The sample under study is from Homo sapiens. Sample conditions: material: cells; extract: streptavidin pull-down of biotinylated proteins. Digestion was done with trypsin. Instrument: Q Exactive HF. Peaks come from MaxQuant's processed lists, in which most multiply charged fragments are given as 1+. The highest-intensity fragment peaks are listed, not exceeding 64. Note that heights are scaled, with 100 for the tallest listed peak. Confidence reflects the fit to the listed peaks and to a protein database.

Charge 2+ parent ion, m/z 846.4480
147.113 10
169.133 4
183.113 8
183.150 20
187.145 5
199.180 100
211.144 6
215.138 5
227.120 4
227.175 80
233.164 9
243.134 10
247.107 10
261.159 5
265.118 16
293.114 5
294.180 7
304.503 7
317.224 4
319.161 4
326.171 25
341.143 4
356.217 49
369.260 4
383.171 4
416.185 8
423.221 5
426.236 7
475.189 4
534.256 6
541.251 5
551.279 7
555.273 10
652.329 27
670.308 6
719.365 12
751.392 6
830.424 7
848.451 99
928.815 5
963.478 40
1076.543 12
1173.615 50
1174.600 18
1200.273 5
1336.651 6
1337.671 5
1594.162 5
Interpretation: LIEYPIDPVTQEFK (99%)
Mass error: -0.2 ppm | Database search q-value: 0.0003 | Source protein: Lymphoid-specific helicase (HELLS, Q9NRZ9) | Protein positions: 576-589 | Organism: Homo sapiens | Specificity: one end was not made by the enzyme | Residues whose order the peaks leave open: none
Annotated peaks: 199.180 [a2], 848.451 [y7], 227.175 [b2], 1173.615 [y10], 356.217 [b3], 963.478 [y8], 652.329 [y5], 326.171 [PID internal], 183.150 [PI-28 internal], 265.118 [EY-28 internal], 1076.543 [y9], 243.134 [IE internal], 555.273 [PVTQE internal], 147.113 [y1], 294.180 [y2], 426.236 [PVTQ internal], 551.279 [y4], 751.392 [y6], 211.144 [PI internal], 534.256 [y4-17], 215.138 [IE-28 internal], 293.114 [EY internal], 423.221 [y3]